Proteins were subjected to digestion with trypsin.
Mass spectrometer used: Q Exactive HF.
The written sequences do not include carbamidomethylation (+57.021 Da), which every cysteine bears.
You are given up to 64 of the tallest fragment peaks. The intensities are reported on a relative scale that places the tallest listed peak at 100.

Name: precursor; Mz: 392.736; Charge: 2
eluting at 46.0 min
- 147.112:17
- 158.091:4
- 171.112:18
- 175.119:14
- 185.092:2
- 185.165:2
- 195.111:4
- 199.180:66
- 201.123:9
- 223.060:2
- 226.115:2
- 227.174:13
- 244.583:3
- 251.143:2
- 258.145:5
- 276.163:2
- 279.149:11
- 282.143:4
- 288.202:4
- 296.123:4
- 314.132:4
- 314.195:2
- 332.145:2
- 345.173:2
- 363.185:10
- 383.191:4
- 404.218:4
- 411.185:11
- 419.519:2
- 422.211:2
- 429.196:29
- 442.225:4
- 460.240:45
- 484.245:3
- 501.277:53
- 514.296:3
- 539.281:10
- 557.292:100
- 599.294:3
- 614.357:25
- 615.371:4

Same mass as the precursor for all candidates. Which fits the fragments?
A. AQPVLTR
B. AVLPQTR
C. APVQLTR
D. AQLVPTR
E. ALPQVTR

B. b and y ions matched in the spectrum: 2 for A, 7 for B, 2 for C, 2 for D and 2 for E.

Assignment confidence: 0.95
Ion assignments: y4+ 501.28, y5+ 614.36, b2+ 171.11, y1+ 175.12, y3+ 404.22, y1-NH3+ 158.09, y4-NH3+ 484.25, y2+ 276.16, y4++ 251.14